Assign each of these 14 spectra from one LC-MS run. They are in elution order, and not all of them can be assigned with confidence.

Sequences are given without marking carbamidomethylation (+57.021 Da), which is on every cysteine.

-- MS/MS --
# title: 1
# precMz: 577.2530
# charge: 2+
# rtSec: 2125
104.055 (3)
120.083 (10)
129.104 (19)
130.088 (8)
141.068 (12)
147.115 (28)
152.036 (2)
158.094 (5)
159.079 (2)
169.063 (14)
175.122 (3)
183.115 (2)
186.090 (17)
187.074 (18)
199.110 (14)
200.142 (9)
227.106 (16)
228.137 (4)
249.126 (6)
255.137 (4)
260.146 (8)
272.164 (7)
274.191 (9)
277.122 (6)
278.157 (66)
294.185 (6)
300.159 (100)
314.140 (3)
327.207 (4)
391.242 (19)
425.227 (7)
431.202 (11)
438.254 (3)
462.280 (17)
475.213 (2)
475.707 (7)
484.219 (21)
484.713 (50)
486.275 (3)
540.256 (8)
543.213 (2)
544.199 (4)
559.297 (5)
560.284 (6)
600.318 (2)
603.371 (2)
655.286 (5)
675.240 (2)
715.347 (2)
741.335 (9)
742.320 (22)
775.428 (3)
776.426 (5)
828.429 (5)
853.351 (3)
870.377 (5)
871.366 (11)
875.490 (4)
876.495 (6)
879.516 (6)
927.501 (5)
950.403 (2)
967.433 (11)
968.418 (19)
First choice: ANPESN(deam)DMFK 99%
Bonds covered: 8 of 9; Precursor neutral mass: 1152.491 Da; Order not shown by the fragments: A1-N2
Explained peaks: y8^2 484.713 | y1 147.115 | y6 742.320 | y8 968.418 | y1-H2O 129.104 | b2 186.090 | b2-NH3 169.063 | y7 871.366 | imm(F) 120.083 | y1-NH3 130.088 | y4 540.256 | y3 425.227 | y8-H2O^2 475.707 | y2 294.185 | y5 655.286 | a2 158.094 | PESN(deam)D internal 544.199 | imm(M) 104.055 | PES internal 314.140 | y7-H2O 853.351 | PESN(deam)DM internal 675.240 | y8-H2O 950.403

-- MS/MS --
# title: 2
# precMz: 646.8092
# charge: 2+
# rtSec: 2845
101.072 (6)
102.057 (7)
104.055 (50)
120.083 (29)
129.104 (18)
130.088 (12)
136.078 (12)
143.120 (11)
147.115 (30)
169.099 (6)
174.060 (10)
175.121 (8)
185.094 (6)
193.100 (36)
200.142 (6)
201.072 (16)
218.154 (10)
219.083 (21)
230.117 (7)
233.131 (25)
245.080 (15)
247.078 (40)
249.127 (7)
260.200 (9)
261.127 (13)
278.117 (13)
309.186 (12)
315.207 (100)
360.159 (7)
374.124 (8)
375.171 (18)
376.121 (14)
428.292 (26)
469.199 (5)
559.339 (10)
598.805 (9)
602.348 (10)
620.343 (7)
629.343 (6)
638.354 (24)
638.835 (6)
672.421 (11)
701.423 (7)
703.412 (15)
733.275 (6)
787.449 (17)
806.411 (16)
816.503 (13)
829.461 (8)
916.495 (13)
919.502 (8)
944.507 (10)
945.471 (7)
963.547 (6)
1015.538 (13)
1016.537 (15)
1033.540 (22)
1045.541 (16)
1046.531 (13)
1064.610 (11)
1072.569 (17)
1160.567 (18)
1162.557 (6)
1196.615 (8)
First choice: MDEEDLMLPAK selected as M+1 99%
Bonds covered: 10 of 10; Precursor neutral mass: 1291.604 Da (M+1 peak); Order not shown by the fragments: none
Explained peaks: y3 315.207 | imm(M) 104.055 | b2 247.078 | y1 147.115 | y4 428.292 | a2 219.083 | y1-H2O 129.104 | y10 1160.567 | y7 787.449 | y9 1045.541 | b3 376.121 | y8 916.495 | y1-NH3 130.088 | y6 672.421 | y5 559.339 | y2 218.154 | DEE internal 374.124 | imm(E) 102.057 | y2-H2O 200.142 | b6 733.275

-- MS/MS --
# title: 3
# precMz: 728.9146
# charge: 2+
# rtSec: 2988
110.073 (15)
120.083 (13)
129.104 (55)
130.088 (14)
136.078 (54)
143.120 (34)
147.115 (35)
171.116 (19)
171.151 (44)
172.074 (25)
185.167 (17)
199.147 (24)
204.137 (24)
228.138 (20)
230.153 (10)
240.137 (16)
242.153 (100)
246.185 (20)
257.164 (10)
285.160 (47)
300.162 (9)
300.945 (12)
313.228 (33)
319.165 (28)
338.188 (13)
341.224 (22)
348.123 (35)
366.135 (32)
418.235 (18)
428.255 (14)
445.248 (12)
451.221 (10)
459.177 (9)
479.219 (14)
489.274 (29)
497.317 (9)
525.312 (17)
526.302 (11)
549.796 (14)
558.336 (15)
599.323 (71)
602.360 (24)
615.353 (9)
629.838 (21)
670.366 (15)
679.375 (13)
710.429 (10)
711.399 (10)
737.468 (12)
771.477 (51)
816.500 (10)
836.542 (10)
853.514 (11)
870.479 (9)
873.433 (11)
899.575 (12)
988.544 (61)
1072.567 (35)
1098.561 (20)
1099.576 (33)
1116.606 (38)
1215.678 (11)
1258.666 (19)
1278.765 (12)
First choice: VVDDEKPISDIVK 70%
Precursor neutral mass: 1455.815 Da
Explained peaks: y1-H2O 129.104 | y7 771.477 | a2 171.151 | y1 147.115 | b2 199.147 | y11^2 629.838 | y2 246.185 | y11 1258.666 | y12-H2O^2 670.366 | y1-NH3 130.088 | y12^2 679.375 | y8 899.575

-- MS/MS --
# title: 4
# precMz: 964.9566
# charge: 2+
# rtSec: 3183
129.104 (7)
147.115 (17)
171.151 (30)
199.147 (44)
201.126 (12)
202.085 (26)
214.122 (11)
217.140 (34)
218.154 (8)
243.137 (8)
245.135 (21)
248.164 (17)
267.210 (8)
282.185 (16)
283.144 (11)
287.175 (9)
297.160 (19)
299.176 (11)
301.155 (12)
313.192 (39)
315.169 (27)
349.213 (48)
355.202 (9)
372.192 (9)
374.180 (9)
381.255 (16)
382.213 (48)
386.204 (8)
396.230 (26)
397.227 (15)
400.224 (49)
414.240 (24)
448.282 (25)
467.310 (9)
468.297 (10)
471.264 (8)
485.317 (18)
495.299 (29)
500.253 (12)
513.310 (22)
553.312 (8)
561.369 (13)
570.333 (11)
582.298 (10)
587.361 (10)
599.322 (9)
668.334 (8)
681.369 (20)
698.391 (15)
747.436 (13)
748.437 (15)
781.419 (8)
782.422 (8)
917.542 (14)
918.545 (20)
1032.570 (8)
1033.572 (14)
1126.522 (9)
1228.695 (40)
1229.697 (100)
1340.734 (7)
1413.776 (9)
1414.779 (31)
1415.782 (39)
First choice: MLESGDAVDQEMYELAK 50%
Precursor neutral mass: 1927.899 Da
Explained peaks: a2 217.140 | b2 245.135 | y1 147.115 | y2-NH3 201.126 | y9 1126.522 | b3 374.180 | y2 218.154 | y1-H2O 129.104

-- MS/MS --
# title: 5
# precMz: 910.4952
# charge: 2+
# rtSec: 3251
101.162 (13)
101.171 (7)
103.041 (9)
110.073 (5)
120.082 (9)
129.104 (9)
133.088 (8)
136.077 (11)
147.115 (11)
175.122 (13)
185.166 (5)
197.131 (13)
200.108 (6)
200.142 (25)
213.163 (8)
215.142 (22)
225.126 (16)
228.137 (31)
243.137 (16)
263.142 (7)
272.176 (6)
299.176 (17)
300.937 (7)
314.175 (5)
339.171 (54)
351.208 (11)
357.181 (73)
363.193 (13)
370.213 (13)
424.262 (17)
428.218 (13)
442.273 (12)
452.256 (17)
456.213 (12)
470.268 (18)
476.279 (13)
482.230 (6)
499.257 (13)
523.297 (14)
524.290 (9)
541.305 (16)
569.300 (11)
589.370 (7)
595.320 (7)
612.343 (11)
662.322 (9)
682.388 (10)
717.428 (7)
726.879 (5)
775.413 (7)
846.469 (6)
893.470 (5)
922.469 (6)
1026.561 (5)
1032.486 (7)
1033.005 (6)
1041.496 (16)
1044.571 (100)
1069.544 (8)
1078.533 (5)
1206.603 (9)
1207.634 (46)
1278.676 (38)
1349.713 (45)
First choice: EINIAAYPTEQILSEK selected as M+1 99%
Bonds covered: 12 of 15; Precursor neutral mass: 1818.976 Da (M+1 peak); Order not shown by the fragments: E1-I2, P8-T9, S14-E15
Explained peaks: y9 1044.571 | b3 357.181 | b3-H2O 339.171 | y10 1207.634 | y12 1349.713 | y11 1278.676 | IN internal 228.137 | IN-CO internal 200.142 | a2 215.142 | b4 470.268 | NIA internal 299.176 | b4-H2O 452.256 | b2 243.137 | b2-H2O 225.126 | b5 541.305 | b5-H2O 523.297 | y3 363.193 | y4 476.279 | NIAA internal 370.213 | PTEQ internal 456.213 | a4 442.273 | PTEQI internal 569.300 | b6 612.343 | imm(Y) 136.077 | y1 147.115 | PTEQIL internal 682.388 | y1-H2O 129.104 | b7 775.413 | b6-NH3 595.320 | y5 589.370 | y6 717.428 | y7 846.469 | y9-H2O 1026.561

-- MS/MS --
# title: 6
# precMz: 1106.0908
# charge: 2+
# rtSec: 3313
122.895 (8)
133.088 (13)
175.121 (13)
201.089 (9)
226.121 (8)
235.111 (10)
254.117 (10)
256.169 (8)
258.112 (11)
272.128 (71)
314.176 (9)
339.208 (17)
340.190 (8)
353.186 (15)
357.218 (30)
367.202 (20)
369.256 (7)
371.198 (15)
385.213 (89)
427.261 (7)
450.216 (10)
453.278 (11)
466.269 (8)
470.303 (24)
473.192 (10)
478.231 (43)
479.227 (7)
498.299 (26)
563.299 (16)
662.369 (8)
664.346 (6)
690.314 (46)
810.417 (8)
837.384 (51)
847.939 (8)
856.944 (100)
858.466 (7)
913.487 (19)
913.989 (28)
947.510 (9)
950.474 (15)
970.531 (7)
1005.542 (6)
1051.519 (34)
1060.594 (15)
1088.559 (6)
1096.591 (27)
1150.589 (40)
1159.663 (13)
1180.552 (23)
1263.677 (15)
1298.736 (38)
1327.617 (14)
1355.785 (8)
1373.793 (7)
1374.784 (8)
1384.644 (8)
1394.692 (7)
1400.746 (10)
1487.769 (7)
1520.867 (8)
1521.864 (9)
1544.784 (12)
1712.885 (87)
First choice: EAALLPAGSHIVTIFPDSSER selected as M+1 99%
Bonds covered: 15 of 20; Precursor neutral mass: 2210.167 Da (M+1 peak); Order not shown by the fragments: E1-A2, P6-A7, P16-D17, S18-E20
Explained peaks: y16^2 856.944 | b4 385.213 | y16 1712.885 | b3 272.128 | y7 837.384 | y6 690.314 | y4 478.231 | y10 1150.589 | y9 1051.519 | a4 357.218 | y17^2 13C 913.989 | precursor-H2O^2 1096.591 | b5 498.299 | a5 470.303 | b4-H2O 367.202 | y17^2 913.487 | LPAG internal 339.208 | PAGSHI internal 563.299 | y11 1263.677 | b11 1060.594 | y8 950.474 | b12 1159.663 | y1 175.121 | y14 1544.784 | y12 1400.746 | PAGSH internal 450.216 | b3-H2O 254.117 | b10 947.510 | b2 201.089 | b15 13C 1521.864 | PAG internal 226.121 | b15 1520.867 | b14-H2O 1355.785 | y16-H2O^2 847.939 | AAL internal 256.169 | b14 1373.793 | y13 1487.769 | AALL internal 369.256 | y19^2 1005.542

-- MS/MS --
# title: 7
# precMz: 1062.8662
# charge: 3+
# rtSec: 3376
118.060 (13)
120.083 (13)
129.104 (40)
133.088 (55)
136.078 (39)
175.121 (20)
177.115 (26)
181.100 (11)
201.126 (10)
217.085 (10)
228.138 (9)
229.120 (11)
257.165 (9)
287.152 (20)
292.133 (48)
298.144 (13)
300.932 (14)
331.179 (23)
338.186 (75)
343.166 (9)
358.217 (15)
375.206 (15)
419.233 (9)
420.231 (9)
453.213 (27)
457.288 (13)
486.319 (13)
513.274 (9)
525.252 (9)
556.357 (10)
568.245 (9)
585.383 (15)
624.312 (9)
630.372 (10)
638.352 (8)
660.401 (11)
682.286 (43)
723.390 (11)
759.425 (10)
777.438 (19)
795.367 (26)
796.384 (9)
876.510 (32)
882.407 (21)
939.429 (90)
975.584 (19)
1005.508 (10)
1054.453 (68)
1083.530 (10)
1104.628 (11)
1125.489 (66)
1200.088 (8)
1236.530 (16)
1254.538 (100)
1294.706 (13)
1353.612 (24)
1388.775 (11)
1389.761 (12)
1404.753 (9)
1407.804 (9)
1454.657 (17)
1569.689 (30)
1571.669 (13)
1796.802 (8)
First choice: YQKPLFVVENGLGAVDTVEADGSINDDYR selected as M+2 85%; alternatively YQKPLFVVEN(deam)GLGAVDTVEADGSINDDYR selected as M+1 15%
The extra dalton could be deamidation or an isotope peak.
Bonds covered: 24 of 28; Precursor neutral mass: 3185.577 Da (M+2 peak); Order not shown by the fragments: Y1-Q2, P4-L5, N10-G11, A14-V15
Explained peaks (first sequence): y11 1254.538 | y8 939.429 | y2 338.186 | y9 1054.453 | y10 1125.489 | b2 292.133 | y5 682.286 | imm(Y) 136.078 | b7 876.510 | y14 1569.689 | y3 453.213 | y6 795.367 | y12 1353.612 | y7 882.407 | y1 175.121 | b6 777.438 | b8 975.584 | y13 1454.657 | y11-H2O 1236.530 | PLF internal 358.217 | imm(F) 120.083 | PLFV internal 457.288 | b9 1104.628 | VE internal 229.120 | b13^2 723.390 | b12 1388.775 | TV internal 201.126 | b5 630.372 | b6-H2O 759.425 | DT internal 217.085 | PLFVV internal 556.357 | y4 568.245 | VEN internal 343.166 | b3 420.231 | QK internal 257.165 | IN internal 228.138 | y17 1796.802 | b11^2 638.352

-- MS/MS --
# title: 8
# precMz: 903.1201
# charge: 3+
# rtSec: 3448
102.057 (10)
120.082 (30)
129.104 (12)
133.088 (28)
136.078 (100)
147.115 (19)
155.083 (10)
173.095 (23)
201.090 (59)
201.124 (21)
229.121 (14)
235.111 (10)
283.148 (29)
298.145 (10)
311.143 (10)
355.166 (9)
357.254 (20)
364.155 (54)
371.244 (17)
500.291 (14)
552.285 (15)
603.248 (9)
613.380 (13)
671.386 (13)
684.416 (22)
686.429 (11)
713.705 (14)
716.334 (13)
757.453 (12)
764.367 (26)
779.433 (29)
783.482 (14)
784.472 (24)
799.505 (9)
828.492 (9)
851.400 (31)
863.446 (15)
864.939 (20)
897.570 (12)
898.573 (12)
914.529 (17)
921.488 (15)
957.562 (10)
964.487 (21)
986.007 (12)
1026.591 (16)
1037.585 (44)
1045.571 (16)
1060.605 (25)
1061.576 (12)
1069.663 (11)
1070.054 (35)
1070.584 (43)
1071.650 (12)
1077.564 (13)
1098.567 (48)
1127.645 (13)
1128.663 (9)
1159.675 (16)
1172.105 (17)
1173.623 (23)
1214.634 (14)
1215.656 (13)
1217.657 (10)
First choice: EVYACASHGLFSAN(deam)ATEILENAPIK selected as M+1 65%; alternatively EVYACASHGLFSANATEILENAPIK selected as M+2 5%
The extra dalton could be deamidation or an isotope peak.
Precursor neutral mass: 2706.338 Da (M+1 peak)
Explained peaks (first sequence): imm(Y) 136.078 | imm(F) 120.082 | y7 784.472 | a2 201.124 | y3 357.254 | y1 147.115 | y9 1026.591 | b2 229.121 | y6 671.386 | y10 1127.645 | y1-H2O 129.104 | a1 102.057

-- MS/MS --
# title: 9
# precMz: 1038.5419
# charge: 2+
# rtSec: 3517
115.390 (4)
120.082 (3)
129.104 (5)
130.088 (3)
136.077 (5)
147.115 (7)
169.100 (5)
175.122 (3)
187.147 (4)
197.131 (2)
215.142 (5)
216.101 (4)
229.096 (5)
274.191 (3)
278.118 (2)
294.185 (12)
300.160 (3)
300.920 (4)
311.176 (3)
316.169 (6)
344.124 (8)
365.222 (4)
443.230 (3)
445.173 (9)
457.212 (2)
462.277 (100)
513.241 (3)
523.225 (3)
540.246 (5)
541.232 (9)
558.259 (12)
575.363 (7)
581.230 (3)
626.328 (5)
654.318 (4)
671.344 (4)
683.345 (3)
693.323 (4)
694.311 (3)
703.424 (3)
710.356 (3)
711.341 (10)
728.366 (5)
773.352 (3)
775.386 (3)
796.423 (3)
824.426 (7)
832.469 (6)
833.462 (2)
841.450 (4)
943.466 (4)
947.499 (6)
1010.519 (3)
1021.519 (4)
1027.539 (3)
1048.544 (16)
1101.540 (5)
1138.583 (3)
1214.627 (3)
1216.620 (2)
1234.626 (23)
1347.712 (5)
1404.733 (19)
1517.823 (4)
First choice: ITNNDLGLWTDEQIPAFK selected as M+1 99%
Bonds covered: 15 of 17; Precursor neutral mass: 2075.069 Da (M+1 peak); Order not shown by the fragments: I1-T2
Explained peaks: y4 462.277 | y10 1234.626 | y12 1404.733 | y9 1048.544 | b5 558.259 | y2 294.185 | b7-NH3 711.341 | TNND internal 445.173 | b5-NH3 541.232 | NND internal 344.124 | y1 147.115 | y5 575.363 | b8-NH3 824.426 | y8 947.499 | y7 832.469 | PAF internal 316.169 | b2 215.142 | b5-H2O 540.246 | y1-H2O 129.104 | PA internal 169.100 | NN internal 229.096 | y11 1347.712 | b7 728.366 | y13 1517.823 | y3 365.222 | b6-NH3 654.318 | TN internal 216.101 | a2 187.147 | b6 671.344 | b8 841.450 | b3-H2O 311.176 | imm(F) 120.082 | b7-H2O 710.356 | y1-NH3 130.088 | y6 703.424 | b4 443.230 | b9 1027.539 | y10-H2O 1216.620 | NNDL internal 457.212 | b2-H2O 197.131

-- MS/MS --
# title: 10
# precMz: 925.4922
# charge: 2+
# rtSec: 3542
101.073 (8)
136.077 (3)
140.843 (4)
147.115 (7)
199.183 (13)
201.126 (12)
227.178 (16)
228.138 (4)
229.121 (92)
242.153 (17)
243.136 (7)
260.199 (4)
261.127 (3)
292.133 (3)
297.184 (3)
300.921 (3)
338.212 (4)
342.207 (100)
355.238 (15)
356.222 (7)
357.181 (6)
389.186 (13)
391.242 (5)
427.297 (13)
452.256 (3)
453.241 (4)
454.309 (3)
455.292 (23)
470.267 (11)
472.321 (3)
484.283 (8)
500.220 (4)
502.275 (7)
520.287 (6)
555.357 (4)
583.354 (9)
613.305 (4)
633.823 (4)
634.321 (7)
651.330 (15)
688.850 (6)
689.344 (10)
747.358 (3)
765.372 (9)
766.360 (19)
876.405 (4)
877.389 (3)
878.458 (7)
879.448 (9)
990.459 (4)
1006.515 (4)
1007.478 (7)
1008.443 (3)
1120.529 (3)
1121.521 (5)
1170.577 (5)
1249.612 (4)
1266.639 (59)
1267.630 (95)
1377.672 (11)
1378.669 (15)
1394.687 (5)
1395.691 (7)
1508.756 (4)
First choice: VELLQPYQIN(deam)MEMIK 50%; alternatively VELLQPYQ(deam)INMEMIK 10%
The site of the modification is ambiguous.
Precursor neutral mass: 1848.970 Da
Explained peaks (first sequence): b3 342.207 | y10 1267.630 | b2 229.121 | b4 455.292 | y6 766.360 | LQ internal 242.153 | LL internal 227.178 | y5 651.330 | y11-NH3 1378.669 | LLQ internal 355.238 | QPY internal 389.186 | LL-CO internal 199.183 | a4 427.297 | a2 201.126 | y11-H2O 1377.672 | y11-H2O^2 689.344 | b5 583.354 | y7 879.448 | imm(Q) 101.073 | ELLQ internal 484.283 | y1 147.115 | y10^2 634.321 | EL internal 243.136 | y11 1395.691 | y4-H2O 502.275 | ELL internal 356.222 | QIN(deam) internal 357.181 | y4 520.287 | y9 1170.577 | y3 391.242 | ELL-H2O internal 338.212 | y10-H2O 1249.612 | y2 260.199 | y12 1508.756 | a5 555.357 | YQ internal 292.133 | imm(Y) 136.077 | PY internal 261.127

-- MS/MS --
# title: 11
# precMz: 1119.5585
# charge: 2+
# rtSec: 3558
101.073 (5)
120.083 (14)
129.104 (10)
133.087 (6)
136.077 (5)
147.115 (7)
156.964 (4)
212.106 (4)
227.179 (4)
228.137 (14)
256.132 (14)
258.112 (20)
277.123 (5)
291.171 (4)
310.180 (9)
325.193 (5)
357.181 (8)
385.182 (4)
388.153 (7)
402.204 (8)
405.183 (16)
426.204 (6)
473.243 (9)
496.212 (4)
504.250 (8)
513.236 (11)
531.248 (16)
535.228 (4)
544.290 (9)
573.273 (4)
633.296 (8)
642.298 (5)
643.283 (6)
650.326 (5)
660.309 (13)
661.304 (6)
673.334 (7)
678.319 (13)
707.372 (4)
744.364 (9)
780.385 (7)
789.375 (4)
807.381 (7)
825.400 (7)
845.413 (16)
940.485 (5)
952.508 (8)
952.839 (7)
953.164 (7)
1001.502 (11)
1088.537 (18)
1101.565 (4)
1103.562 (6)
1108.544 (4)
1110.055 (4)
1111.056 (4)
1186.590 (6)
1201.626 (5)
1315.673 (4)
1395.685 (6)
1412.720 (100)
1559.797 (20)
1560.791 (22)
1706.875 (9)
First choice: SSVQEFFPNLSGVTAEAYYK selected as M+1 99%
Bonds covered: 15 of 19; Precursor neutral mass: 2237.102 Da (M+1 peak); Order not shown by the fragments: S1-Q4, G12-V13
Explained peaks: y13 1412.720 | y14 13C 1560.791 | QE internal 258.112 | y14 1559.797 | y10 1088.537 | y7 845.413 | QEF internal 405.183 | b5 531.248 | VQ internal 228.137 | imm(F) 120.083 | b3-H2O 256.132 | b6 678.319 | b6-H2O 660.309 | y9 1001.502 | b5-H2O 513.236 | y1-H2O 129.104 | y15 1706.875 | y6 744.364 | y3 473.243 | y2 310.180 | y4 544.290 | VQE internal 357.181 | b4 402.204 | VQEF internal 504.250 | b7-H2O 807.381 | y5 673.334 | y1 147.115 | y13-NH3 1395.685 | y11 1201.626 | PNL internal 325.193 | imm(Q) 101.073 | EF internal 277.123 | imm(Y) 136.077 | a6 650.326 | y12 1315.673 | precursor-H2O^2 1110.055 | b4-NH3 385.182 | PN internal 212.106

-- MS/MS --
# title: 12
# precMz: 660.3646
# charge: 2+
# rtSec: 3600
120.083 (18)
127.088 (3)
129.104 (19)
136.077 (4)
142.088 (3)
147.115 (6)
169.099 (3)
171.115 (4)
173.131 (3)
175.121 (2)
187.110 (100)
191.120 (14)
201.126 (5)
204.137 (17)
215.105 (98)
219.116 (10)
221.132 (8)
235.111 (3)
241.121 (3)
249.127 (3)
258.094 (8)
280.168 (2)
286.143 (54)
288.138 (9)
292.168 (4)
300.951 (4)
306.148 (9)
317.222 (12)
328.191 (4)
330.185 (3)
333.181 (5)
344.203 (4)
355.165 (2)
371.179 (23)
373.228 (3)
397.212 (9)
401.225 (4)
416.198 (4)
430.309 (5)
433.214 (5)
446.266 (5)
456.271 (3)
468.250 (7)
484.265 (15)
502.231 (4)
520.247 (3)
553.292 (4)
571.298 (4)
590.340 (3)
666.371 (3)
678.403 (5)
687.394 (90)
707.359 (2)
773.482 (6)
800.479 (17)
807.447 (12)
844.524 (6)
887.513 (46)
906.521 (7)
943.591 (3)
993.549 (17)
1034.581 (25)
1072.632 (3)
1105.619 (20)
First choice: DVAFSLPCIIGK 99%
Bonds covered: 10 of 11; Precursor neutral mass: 1318.715 Da; Order not shown by the fragments: D1-V2
Explained peaks: a2 187.110 | b2 215.105 | y6 687.394 | b3 286.143 | y8 887.513 | y9 1034.581 | LPC internal 371.179 | y10 1105.619 | y1-H2O 129.104 | imm(F) 120.083 | y7 800.479 | y2 204.137 | LPCI internal 484.265 | AF-CO internal 191.120 | y3 317.222 | AF internal 219.116 | AFS-H2O internal 288.138 | AFS internal 306.148 | PC internal 258.094 | y1 147.115 | SL internal 201.126 | b4 433.214 | y4 430.309 | VA internal 171.115 | b5-H2O 502.231 | y6^2 344.203 | FS internal 235.111 | y5 590.340 | b5 520.247 | SL-CO internal 173.131

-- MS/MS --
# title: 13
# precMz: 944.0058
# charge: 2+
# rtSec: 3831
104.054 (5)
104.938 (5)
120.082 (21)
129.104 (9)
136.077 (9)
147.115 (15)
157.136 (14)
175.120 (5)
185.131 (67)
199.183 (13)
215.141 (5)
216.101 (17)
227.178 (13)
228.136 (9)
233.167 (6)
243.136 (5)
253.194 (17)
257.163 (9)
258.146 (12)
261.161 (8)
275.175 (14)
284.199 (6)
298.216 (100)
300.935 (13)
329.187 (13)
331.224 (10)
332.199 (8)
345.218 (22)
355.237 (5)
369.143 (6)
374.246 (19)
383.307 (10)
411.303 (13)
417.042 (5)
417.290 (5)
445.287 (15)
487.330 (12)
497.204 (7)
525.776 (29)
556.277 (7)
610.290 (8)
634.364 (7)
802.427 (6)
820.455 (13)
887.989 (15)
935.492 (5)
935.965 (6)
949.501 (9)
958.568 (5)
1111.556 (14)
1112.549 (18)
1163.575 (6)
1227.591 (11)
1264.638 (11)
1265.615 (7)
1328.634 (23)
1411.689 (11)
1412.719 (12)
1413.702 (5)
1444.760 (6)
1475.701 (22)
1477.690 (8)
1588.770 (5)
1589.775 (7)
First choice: IALLFTDYEWM(ox)LVQK selected as M+1 98%
Bonds covered: 13 of 14; Precursor neutral mass: 1885.997 Da (M+1 peak); Order not shown by the fragments: I1-A2
Explained peaks: b3 298.216 | b2 185.131 | y10 1328.634 | y11 1475.701 | imm(F) 120.082 | y3 374.246 | y8 1112.549 | y1 147.115 | ALLF internal 445.287 | y2 275.175 | a2 157.136 | b4 411.303 | LL-CO internal 199.183 | y6 820.455 | LL internal 227.178 | y4 487.330 | y2-NH3 258.146 | y10-CH4SO 1264.638 | y9 1227.591 | a4 383.307 | y1-H2O 129.104 | y7 949.501 | y2-H2O 257.163 | imm(Y) 136.077 | VQ internal 228.136 | LF internal 261.161 | y5 634.364 | y12 13C 1589.775 | LF-CO internal 233.167 | y12 1588.770 | imm(M) 104.054

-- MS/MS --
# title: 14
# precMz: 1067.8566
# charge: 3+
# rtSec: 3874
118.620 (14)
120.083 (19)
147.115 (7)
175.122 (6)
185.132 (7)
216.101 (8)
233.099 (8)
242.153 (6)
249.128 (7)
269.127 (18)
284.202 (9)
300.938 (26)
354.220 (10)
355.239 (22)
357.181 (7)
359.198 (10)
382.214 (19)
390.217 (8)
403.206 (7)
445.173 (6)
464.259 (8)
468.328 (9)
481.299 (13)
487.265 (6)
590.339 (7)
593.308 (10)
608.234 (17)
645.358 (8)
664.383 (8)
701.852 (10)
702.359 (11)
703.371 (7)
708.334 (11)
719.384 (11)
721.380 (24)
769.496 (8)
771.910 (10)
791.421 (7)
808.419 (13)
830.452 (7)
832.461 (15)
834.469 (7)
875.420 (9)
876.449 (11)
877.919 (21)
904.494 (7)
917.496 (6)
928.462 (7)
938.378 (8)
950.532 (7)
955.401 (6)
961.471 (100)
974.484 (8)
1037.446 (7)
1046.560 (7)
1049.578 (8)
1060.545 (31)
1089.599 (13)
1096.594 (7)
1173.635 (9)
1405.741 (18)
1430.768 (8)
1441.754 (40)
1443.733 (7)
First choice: NTDNYFAEVEQVTFTPGNIVPGVDFSPDK selected as M+1 90%
Bonds covered: 13 of 28; Precursor neutral mass: 3200.548 Da (M+1 peak); Order not shown by the fragments: N1-T2, D3-N4, F6-E8, V9-F14, P16-N18, P21-V23, F25-S26, P27-D28
Explained peaks: y9 961.471 | y14 1441.754 | y10 1060.545 | y14^2 721.380 | imm(F) 120.083 | PGNI internal 382.214 | PGN internal 269.127 | b5 608.234 | y6 708.334 | y3 359.198 | y15^2 771.910 | y5 593.308 | y11 1173.635 | b2 216.101 | b9-NH3 1037.446 | FTPG internal 403.206 | VEQ internal 357.181 | y1 147.115 | b8 955.401 | b4 445.173

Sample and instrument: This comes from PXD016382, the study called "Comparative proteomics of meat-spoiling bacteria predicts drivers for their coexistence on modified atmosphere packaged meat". Experimental condition: material: bacterial cells; medium: meat simulation medium; time: exponential growth phase. The protease here was trypsin. The mass spectrometer used was Q Exactive HF-X, with HCD as the fragmentation method.